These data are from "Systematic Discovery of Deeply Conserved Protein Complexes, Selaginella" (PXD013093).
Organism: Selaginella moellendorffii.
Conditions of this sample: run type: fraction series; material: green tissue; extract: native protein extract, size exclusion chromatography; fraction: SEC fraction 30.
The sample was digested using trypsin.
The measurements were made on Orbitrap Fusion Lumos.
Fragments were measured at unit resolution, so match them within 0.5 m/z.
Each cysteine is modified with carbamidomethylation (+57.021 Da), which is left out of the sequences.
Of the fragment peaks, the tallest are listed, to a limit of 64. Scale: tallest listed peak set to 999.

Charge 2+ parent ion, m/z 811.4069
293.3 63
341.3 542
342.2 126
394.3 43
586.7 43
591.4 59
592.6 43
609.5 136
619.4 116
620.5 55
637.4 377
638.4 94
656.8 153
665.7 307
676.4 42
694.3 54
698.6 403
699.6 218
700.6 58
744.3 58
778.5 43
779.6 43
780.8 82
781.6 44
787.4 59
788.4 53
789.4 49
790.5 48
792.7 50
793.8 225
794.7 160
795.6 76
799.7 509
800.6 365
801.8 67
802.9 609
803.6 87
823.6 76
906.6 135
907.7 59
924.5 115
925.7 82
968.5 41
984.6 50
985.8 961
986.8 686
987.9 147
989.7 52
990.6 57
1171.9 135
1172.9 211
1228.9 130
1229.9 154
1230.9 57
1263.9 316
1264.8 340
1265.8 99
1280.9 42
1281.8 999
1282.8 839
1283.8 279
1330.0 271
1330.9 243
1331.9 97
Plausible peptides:
  YETGWWTPFLPPK (confidence 0.99)
Modified residues: none
Formula: C82H108N16O19
Precursor mass error: +1.0 ppm
Intensity explained: 69%
Bonds covered: 7 of 12
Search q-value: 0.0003
Source protein: Uncharacterized protein (SELMODRAFT_127713, D8QX81)
Taxon: Selaginella moellendorffii
Stretches of unproven order: Y1-E2, P8-L10, P11-K13
Fragment matches: 293.3 [b2], 341.3 [y3], 394.3 [b3], 586.7 [y9(2+)], 609.5 [a5], 619.4 [b5-H2O], 620.5 [b5-H2O+i], 637.4 [b5], 638.4 [b5+i], 656.8 [y11-H2O(2+)], 665.7 [y11(2+)], 698.6 [y6], 699.6 [y6+i], 799.7 [y7], 802.9 [prec-H2O(2+)], 823.6 [b6], 906.6 [b7-H2O], 907.7 [b7-H2O+i], 924.5 [b7], 925.7 [b7+i], 985.8 [y8], 986.8 [y8+i], 1171.9 [y9], 1228.9 [y10], 1281.8 [b10], 1282.8 [b10+i], 1330.0 [y11], 1330.9 [y11+i]